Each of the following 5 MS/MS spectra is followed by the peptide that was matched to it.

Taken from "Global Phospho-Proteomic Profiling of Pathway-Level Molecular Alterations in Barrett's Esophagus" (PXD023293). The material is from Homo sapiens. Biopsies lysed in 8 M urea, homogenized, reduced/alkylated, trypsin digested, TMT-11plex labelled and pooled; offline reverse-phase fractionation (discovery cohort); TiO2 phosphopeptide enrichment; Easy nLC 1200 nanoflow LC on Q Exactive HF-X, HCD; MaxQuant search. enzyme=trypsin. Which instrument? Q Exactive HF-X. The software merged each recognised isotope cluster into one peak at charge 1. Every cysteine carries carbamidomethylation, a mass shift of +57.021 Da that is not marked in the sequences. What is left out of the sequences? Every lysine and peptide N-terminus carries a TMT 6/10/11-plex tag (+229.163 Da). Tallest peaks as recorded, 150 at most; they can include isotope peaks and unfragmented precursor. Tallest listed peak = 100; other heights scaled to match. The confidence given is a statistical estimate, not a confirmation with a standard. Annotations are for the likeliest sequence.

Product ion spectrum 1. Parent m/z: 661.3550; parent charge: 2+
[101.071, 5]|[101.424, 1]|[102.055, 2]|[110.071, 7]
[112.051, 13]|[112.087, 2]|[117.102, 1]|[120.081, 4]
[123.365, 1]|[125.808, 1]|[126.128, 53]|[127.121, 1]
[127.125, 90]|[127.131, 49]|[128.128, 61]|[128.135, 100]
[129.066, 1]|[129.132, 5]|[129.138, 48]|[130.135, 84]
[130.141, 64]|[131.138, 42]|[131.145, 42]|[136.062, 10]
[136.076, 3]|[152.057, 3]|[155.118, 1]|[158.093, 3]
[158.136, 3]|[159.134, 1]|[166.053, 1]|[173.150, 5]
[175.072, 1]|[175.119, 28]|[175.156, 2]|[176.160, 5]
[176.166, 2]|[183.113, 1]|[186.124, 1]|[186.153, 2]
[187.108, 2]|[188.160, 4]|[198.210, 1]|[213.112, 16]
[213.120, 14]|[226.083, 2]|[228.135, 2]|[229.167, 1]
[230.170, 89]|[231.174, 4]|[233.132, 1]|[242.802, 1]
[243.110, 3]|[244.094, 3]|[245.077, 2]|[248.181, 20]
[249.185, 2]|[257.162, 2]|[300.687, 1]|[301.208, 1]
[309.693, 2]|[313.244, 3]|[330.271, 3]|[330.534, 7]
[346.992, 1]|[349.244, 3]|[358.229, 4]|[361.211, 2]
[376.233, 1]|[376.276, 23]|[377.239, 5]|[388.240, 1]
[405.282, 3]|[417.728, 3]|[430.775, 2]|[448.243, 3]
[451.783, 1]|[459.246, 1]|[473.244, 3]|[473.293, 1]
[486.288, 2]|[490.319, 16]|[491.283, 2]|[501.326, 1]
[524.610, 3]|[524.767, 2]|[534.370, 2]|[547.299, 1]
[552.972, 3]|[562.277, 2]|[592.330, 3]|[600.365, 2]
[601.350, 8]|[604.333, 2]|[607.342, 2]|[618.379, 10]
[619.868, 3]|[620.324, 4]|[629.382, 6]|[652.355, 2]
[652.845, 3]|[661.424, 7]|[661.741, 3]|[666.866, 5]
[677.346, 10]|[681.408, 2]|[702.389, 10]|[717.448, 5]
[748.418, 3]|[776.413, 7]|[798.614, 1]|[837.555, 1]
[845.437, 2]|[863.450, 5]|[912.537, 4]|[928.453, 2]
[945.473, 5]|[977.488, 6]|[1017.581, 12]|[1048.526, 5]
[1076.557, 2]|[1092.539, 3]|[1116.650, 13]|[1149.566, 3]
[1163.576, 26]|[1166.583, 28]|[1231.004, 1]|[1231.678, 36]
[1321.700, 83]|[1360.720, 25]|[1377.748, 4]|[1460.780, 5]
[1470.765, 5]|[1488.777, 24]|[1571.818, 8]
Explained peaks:
- 175.12: y1
- 702.39: y7
- 945.47: y9
- 473.24: y9(2+)
- 377.24: b1
- 491.28: b2
- 620.32: b3
- 677.35: b4
- 776.41: b5
- 863.45: b6
- 977.49: b7
- 1048.53: b8
- 158.09: y1-NH3
- 257.16: y2-NH3
- 928.45: y9-NH3
- 845.44: b6-H2O
- 349.24: a1
- 592.33: a3
- 748.42: a5
- 652.36: precursor-H2O(2+)
- 652.85: precursor-NH3(2+)
- 1321.70: precursor
- 102.06: imm E
- 112.09: imm R-NH3
- 120.08: imm F
- 230.17: tag ion
- 126.13: reporter
- 127.12: reporter
- 127.13: reporter
- 127.13: reporter
- 128.13: reporter
- 128.14: reporter
- 129.13: reporter
- 129.14: reporter
- 130.14: reporter
- 130.14: reporter
- 131.14: reporter
- 131.15: reporter
- 231.17: tag ion+i
Proposed sequence: FNEGVSNAVR
Match confidence: good
Protein's organism: Homo sapiens
Neutral mass: 1320.695 Da
Stretches of unproven order: none

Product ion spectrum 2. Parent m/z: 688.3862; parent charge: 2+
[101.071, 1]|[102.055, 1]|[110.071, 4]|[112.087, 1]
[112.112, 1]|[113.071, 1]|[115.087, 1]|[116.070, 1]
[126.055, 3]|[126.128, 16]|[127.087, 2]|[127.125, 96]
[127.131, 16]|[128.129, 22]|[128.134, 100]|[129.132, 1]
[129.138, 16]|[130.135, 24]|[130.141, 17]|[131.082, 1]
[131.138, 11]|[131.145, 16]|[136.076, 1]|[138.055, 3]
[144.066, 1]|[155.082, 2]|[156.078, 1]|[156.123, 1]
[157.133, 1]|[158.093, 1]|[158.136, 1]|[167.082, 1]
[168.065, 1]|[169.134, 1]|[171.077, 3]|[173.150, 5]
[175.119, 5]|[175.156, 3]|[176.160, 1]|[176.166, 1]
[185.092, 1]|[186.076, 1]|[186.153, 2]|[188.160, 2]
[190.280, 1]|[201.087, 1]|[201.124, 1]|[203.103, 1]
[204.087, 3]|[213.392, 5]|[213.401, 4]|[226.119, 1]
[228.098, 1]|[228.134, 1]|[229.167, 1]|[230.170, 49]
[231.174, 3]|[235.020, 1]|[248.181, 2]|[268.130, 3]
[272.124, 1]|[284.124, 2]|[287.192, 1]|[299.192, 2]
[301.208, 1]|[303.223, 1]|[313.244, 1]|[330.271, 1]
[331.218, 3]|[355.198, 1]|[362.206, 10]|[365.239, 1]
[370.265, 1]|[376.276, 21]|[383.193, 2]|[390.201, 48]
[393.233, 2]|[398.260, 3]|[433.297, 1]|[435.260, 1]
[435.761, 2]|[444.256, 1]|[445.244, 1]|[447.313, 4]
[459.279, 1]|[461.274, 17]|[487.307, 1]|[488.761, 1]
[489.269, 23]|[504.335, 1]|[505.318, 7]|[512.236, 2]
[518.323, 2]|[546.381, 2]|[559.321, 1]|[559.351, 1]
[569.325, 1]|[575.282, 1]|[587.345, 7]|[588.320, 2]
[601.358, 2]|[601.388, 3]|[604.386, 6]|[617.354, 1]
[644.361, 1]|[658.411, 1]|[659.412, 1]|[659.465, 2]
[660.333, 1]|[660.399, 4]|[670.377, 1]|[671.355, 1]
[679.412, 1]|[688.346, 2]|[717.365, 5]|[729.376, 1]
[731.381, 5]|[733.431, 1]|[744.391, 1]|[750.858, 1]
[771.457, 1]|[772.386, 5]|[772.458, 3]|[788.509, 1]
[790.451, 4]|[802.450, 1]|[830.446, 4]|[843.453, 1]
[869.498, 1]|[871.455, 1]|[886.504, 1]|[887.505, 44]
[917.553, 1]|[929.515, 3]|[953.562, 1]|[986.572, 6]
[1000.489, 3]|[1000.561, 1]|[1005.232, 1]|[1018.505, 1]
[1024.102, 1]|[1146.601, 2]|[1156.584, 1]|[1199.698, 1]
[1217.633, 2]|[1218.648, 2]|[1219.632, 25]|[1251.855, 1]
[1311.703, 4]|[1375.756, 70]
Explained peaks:
- 376.28: y1
- 505.32: y2
- 604.39: y3
- 733.43: y4
- 790.45: y5
- 887.51: y6
- 444.26: y6(2+)
- 986.57: y7
- 390.20: b1
- 489.27: b2
- 772.39: b5
- 871.46: b6
- 1000.49: b7
- 487.31: y2-H2O
- 869.50: y6-H2O
- 362.21: a1
- 461.27: a2
- 744.39: a5
- 284.12: PGE internal
- 383.19: VPGE internal
- 512.24: PGEVE internal
- 102.06: imm E
- 230.17: tag ion
- 126.13: reporter
- 127.13: reporter
- 127.13: reporter
- 128.13: reporter
- 128.13: reporter
- 129.13: reporter
- 129.14: reporter
- 130.14: reporter
- 130.14: reporter
- 131.14: reporter
- 131.15: reporter
- 231.17: tag ion+i
Proposed sequence: CVPGEVEK
Match confidence: firm
Protein's organism: Homo sapiens
Neutral mass: 1374.758 Da
Stretches of unproven order: none

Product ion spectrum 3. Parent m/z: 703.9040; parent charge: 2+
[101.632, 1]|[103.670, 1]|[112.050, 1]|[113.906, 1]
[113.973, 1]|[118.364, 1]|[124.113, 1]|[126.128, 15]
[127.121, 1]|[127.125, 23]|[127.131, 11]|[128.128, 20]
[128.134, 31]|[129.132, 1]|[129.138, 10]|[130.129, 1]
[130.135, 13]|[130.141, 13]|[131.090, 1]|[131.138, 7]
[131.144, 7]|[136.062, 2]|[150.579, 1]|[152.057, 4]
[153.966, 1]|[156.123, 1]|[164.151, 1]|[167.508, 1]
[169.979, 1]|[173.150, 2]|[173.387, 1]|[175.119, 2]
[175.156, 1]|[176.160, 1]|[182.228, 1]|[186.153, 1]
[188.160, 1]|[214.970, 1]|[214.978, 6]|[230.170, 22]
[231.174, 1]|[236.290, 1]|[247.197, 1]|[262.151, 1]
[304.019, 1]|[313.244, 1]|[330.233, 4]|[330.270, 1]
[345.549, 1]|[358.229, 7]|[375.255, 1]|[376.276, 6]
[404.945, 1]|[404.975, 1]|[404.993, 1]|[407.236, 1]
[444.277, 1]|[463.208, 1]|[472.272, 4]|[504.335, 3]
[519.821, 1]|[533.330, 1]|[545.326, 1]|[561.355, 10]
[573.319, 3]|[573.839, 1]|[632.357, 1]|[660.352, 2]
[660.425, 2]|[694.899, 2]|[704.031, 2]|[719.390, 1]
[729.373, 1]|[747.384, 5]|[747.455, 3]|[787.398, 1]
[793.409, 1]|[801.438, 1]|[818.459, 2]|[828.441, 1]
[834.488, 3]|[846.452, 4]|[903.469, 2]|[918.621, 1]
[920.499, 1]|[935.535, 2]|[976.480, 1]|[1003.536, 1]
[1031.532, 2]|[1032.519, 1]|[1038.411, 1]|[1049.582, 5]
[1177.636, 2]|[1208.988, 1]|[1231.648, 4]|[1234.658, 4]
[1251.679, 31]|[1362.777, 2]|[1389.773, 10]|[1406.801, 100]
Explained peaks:
- 376.28: y1
- 504.34: y2
- 561.36: y3
- 660.43: y4
- 747.46: y5
- 834.49: y6
- 935.54: y7
- 1049.58: y8
- 358.23: b1
- 472.27: b2
- 573.32: b3
- 660.35: b4
- 747.38: b5
- 846.45: b6
- 903.47: b7
- 1031.53: b8
- 729.37: b5-H2O
- 828.44: b6-H2O
- 330.23: a1
- 444.28: a2
- 545.33: a3
- 632.36: a4
- 719.39: a5
- 818.46: a6
- 1003.54: a8
- 694.90: precursor-H2O(2+)
- 1406.80: precursor
- 230.17: tag ion
- 126.13: reporter
- 127.12: reporter
- 127.13: reporter
- 127.13: reporter
- 128.13: reporter
- 128.13: reporter
- 129.13: reporter
- 129.14: reporter
- 130.13: reporter
- 130.14: reporter
- 130.14: reporter
- 131.14: reporter
- 131.14: reporter
- 231.17: tag ion+i
Proposed sequence: QNTSSVGQK
Match confidence: firm
Protein's organism: Homo sapiens
Neutral mass: 1405.793 Da
Stretches of unproven order: none

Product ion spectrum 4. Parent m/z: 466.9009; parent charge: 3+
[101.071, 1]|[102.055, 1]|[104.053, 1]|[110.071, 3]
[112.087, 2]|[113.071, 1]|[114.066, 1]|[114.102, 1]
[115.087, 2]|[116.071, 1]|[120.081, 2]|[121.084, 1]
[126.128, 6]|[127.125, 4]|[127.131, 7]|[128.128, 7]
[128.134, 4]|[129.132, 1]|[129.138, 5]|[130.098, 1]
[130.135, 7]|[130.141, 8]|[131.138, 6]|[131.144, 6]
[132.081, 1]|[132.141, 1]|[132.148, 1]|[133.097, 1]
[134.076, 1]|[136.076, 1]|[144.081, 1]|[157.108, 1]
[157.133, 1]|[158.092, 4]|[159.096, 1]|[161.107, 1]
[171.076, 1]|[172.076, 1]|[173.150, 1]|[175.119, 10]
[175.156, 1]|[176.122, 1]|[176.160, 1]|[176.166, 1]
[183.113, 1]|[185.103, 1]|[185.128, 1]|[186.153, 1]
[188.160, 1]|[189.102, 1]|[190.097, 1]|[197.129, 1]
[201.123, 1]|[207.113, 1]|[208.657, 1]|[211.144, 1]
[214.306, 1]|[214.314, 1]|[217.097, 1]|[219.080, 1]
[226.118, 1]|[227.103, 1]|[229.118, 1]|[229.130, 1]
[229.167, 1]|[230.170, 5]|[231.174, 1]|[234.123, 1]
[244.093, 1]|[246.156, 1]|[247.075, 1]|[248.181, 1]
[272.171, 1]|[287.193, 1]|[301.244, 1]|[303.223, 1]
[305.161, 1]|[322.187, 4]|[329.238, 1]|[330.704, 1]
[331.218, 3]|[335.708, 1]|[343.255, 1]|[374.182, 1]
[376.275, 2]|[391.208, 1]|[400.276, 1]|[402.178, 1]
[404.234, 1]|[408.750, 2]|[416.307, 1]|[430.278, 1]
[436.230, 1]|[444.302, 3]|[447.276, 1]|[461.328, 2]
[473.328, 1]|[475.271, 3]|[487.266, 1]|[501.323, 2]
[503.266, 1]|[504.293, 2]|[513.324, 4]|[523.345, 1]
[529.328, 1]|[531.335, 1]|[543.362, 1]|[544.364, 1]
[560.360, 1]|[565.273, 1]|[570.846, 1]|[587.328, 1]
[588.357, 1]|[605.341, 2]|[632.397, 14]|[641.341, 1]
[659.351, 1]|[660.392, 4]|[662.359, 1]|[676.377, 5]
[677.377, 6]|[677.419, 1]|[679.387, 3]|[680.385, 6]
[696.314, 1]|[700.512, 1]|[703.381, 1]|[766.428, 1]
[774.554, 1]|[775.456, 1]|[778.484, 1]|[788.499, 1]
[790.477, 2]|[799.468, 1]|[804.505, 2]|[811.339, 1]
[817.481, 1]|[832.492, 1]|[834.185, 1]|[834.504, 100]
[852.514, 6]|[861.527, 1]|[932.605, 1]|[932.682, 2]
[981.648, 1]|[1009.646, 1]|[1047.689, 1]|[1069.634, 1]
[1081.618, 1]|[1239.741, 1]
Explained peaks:
- 175.12: y1
- 322.19: y2
- 436.23: y3
- 565.27: y4
- 696.31: y5
- 811.34: y6
- 404.23: b2
- 475.27: b3
- 588.36: b4
- 703.38: b5
- 157.11: y1-H2O
- 158.09: y1-NH3
- 305.16: y2-NH3
- 447.28: a3
- 560.36: a4
- 102.06: imm E
- 104.05: imm M
- 112.09: imm R-NH3
- 120.08: imm F
- 230.17: tag ion
- 126.13: reporter
- 127.13: reporter
- 127.13: reporter
- 128.13: reporter
- 128.13: reporter
- 129.13: reporter
- 129.14: reporter
- 130.14: reporter
- 130.14: reporter
- 131.14: reporter
- 131.14: reporter
- 121.08: imm F+i
- 132.14: reporter+i
- 132.15: reporter+i
- 159.10: y1-NH3+i
- 176.12: y1+i
- 231.17: tag ion+i
Proposed sequence: SSALDMENFR
Match confidence: good
Protein's organism: Homo sapiens
Neutral mass: 1397.681 Da
Stretches of unproven order: S1-S2

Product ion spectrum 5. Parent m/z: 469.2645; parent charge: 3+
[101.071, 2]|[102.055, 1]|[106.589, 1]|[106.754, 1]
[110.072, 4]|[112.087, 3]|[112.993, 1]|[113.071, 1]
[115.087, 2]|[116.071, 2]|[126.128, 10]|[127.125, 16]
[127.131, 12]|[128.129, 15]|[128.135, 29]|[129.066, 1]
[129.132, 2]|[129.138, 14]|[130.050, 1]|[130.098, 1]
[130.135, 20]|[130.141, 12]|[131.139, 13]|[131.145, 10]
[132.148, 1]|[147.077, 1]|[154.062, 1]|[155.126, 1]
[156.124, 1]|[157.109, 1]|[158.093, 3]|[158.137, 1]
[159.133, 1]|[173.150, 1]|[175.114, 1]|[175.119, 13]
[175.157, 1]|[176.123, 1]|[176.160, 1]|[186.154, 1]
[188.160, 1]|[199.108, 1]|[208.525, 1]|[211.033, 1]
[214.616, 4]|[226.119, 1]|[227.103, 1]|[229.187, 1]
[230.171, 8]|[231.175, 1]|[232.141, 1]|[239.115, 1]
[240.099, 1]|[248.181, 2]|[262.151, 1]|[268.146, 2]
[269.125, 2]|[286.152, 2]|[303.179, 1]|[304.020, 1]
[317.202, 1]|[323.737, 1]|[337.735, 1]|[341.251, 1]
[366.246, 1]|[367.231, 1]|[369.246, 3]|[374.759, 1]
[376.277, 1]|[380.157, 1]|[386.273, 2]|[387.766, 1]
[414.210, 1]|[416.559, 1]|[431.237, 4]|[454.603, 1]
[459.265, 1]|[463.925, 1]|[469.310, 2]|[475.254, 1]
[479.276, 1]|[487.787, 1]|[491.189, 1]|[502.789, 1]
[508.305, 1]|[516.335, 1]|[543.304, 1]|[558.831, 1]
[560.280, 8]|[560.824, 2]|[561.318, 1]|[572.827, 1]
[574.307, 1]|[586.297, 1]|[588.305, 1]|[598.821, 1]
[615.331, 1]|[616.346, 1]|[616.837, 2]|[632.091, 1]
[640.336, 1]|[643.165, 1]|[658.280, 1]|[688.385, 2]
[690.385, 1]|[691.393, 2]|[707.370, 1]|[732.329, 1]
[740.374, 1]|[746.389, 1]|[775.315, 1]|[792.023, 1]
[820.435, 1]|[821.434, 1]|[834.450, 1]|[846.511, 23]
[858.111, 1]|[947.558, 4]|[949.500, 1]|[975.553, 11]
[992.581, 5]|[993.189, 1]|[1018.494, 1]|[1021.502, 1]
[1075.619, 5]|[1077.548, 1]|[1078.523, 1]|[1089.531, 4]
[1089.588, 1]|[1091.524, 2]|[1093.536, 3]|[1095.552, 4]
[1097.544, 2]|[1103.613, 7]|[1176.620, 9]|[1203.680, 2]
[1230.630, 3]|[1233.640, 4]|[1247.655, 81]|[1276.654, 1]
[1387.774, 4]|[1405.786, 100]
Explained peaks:
- 175.12: y1
- 303.18: y2
- 431.24: y3
- 560.28: y4
- 732.33: y6
- 1089.59: y7
- 317.20: b1
- 337.74: b2(2+)
- 366.25: b3(2+)
- 846.51: b4
- 975.55: b5
- 1103.61: b6
- 616.35: b7(2+)
- 157.11: y1-H2O
- 158.09: y1-NH3
- 286.15: y2-NH3
- 414.21: y3-NH3
- 658.28: y5-NH3
- 479.28: b5-H2O(2+)
- 543.30: b6-H2O(2+)
- 947.56: a5
- 1075.62: a6
- 1405.79: precursor
- 101.07: imm Q
- 102.06: imm E
- 112.09: imm R-NH3
- 230.17: tag ion
- 126.13: reporter
- 127.13: reporter
- 127.13: reporter
- 128.13: reporter
- 128.14: reporter
- 129.13: reporter
- 129.14: reporter
- 130.14: reporter
- 130.14: reporter
- 131.14: reporter
- 131.15: reporter
- 132.15: reporter+i
- 176.12: y1+i
- 231.18: tag ion+i
Proposed sequence: SKGDEQQR
Match confidence: firm
Protein's organism: Homo sapiens
Neutral mass: 1404.772 Da
Stretches of unproven order: none